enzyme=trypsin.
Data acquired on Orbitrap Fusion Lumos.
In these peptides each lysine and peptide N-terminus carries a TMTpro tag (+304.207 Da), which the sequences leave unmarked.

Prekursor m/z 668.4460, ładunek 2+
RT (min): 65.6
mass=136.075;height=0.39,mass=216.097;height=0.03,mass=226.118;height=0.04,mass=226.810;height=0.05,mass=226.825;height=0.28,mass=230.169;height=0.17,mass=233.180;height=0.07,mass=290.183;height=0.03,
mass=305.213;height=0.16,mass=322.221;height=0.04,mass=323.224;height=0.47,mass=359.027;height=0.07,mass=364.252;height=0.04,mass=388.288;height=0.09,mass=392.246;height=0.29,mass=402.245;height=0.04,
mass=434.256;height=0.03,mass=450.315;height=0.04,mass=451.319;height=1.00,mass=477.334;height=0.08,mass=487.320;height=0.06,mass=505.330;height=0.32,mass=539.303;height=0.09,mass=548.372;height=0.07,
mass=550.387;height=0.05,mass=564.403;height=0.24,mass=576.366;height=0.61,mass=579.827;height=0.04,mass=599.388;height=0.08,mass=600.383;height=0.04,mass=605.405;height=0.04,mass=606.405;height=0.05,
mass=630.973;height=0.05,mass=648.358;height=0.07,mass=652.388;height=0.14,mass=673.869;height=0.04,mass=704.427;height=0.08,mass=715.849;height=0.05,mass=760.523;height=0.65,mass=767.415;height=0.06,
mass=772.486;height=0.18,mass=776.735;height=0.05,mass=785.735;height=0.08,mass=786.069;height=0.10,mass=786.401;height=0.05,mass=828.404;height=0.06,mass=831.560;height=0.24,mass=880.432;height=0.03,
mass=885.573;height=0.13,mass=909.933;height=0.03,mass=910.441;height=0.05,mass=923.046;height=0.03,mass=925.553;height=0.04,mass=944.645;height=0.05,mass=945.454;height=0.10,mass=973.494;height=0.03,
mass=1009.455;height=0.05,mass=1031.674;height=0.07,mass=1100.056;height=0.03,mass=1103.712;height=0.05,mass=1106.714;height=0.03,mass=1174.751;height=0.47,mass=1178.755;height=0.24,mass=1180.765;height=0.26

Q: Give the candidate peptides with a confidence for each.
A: SIAPVLK [85%]; SLAPVLK [5%]
Mass alone cannot separate the I and L versions.

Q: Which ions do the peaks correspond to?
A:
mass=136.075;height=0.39 unassigned,mass=216.097;height=0.03 unassigned,mass=226.118;height=0.04 unassigned,mass=226.810;height=0.05 unassigned,mass=226.825;height=0.28 unassigned,mass=230.169;height=0.17 unassigned,mass=233.180;height=0.07 unassigned,mass=290.183;height=0.03 unassigned,
mass=305.213;height=0.16 tag ion,mass=322.221;height=0.04 unassigned,mass=323.224;height=0.47 unassigned,mass=359.027;height=0.07 unassigned,mass=364.252;height=0.04 a1,mass=388.288;height=0.09 unassigned,mass=392.246;height=0.29 b1,mass=402.245;height=0.04 unassigned,
mass=434.256;height=0.03 unassigned,mass=450.315;height=0.04 unassigned,mass=451.319;height=1.00 y1,mass=477.334;height=0.08 a2,mass=487.320;height=0.06 b2-H2O,mass=505.330;height=0.32 b2,mass=539.303;height=0.09 unassigned,mass=548.372;height=0.07 a3,
mass=550.387;height=0.05 unassigned,mass=564.403;height=0.24 y2,mass=576.366;height=0.61 b3,mass=579.827;height=0.04 unassigned,mass=599.388;height=0.08 unassigned,mass=600.383;height=0.04 unassigned,mass=605.405;height=0.04 unassigned,mass=606.405;height=0.05 unassigned,
mass=630.973;height=0.05 unassigned,mass=648.358;height=0.07 unassigned,mass=652.388;height=0.14 unassigned,mass=673.869;height=0.04 unassigned,mass=704.427;height=0.08 unassigned,mass=715.849;height=0.05 unassigned,mass=760.523;height=0.65 y4,mass=767.415;height=0.06 unassigned,
mass=772.486;height=0.18 b5,mass=776.735;height=0.05 unassigned,mass=785.735;height=0.08 unassigned,mass=786.069;height=0.10 unassigned,mass=786.401;height=0.05 unassigned,mass=828.404;height=0.06 unassigned,mass=831.560;height=0.24 y5,mass=880.432;height=0.03 unassigned,
mass=885.573;height=0.13 b6,mass=909.933;height=0.03 unassigned,mass=910.441;height=0.05 unassigned,mass=923.046;height=0.03 unassigned,mass=925.553;height=0.04 unassigned,mass=944.645;height=0.05 y6,mass=945.454;height=0.10 unassigned,mass=973.494;height=0.03 unassigned,
mass=1009.455;height=0.05 unassigned,mass=1031.674;height=0.07 unassigned,mass=1100.056;height=0.03 unassigned,mass=1103.712;height=0.05 unassigned,mass=1106.714;height=0.03 unassigned,mass=1174.751;height=0.47 unassigned,mass=1178.755;height=0.24 unassigned,mass=1180.765;height=0.26 unassigned

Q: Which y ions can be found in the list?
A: y1, y2, y4, y5 and y6.

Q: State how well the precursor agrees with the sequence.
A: Calc. m/z 668.4464, error -0.6 ppm.

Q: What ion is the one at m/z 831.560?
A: m/z 831.560, ion y5, the last 5 residues (APVLK), charge 1+.

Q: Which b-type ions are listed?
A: b1, b2, b3, b5 and b6.